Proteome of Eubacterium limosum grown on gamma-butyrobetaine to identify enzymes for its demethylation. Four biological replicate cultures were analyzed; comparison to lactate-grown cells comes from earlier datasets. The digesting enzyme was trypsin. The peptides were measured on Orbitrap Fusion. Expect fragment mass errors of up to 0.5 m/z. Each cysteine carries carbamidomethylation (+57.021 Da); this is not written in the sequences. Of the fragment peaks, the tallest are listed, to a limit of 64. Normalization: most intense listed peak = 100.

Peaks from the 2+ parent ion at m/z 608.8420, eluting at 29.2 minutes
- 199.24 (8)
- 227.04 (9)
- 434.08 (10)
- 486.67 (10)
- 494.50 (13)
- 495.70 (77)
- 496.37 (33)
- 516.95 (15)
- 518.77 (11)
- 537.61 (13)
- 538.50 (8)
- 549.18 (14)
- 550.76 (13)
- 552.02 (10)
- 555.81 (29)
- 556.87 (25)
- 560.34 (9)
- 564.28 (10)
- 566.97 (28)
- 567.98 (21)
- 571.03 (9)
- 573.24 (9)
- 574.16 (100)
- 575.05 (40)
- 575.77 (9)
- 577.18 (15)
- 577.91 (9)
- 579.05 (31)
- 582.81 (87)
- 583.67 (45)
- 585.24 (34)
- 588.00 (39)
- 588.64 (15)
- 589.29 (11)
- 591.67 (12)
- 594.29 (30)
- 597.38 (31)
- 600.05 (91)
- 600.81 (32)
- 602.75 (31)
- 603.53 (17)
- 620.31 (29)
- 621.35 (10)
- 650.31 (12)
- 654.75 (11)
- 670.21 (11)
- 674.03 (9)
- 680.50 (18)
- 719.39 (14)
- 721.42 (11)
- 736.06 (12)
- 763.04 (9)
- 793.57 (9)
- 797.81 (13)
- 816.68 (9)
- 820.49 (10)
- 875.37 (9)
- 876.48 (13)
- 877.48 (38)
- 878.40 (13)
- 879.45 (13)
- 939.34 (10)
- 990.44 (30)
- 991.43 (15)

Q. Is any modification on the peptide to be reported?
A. No.

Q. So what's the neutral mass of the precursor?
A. Taking the proton mass 1.00728 off the m/z and then multiplying by 2 gives 1215.669 Da.

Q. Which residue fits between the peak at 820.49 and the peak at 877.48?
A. Observed difference: 56.99. Matching residue: glycine (G). Residue mass: 57.02.

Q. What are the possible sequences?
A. LIIGTVADCVR
Estimated probability: 0.99

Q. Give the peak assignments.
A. 434.08: y3, 549.18: y4, 620.31: y5, 719.39: y6, 820.49: y7, 877.48: y8, 990.44: y9, 495.70: y9++, 227.04: b2, 597.38: b6, 199.24: a2, 600.05: precursor-H2O++, 621.35: y5 isotope, 878.40: y8 isotope, 991.43: y9 isotope

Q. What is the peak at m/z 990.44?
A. It is y9 at m/z 990.44: the last 9 residues (IGTVADCVR), charge 1+.

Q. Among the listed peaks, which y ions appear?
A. y3, y4, y5, y6, y7, y8 and y9.